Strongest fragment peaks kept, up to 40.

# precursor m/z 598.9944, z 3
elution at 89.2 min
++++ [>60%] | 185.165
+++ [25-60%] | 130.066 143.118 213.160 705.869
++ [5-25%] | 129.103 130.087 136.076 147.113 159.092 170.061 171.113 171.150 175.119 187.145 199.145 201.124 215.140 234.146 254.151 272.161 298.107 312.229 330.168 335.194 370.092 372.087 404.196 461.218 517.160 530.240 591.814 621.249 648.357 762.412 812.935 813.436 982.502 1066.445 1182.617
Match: GITIDISLWK[+57.0215]FETSK [toss-up]; or GITIDISLWKFE[+57.0215]TSK [long shot]
Labelled peaks (top candidate): y1-H2O = 129.10 | y1-NH3 = 130.09 | a2 = 143.12 | y1 = 147.11 | b2 = 171.11 | y2 = 234.15 | b3-H2O = 254.15 | b3 = 272.16 | internal TID = 330.17 | y3 = 335.19 | y9++ = 591.81 | y10++ = 648.36 | y11++ = 705.87 | y12++ = 762.41 | y13++ = 812.94 | y13++ M+1 = 813.44 | y7 = 982.50 | y9 = 1182.62

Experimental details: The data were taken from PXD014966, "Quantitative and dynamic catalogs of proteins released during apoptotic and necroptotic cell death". Organism: Homo sapiens. The study maps proteins released by human myeloid cells undergoing TNF-induced apoptosis or necroptosis using label-free proteomics in time-course experiments. These runs are total proteomes of cells treated with vehicle, a caspase inhibitor, or TNF plus a SMAC mimetic for 1 to 7 hours. Proteins were cut into peptides with trypsin. These are HCD spectra.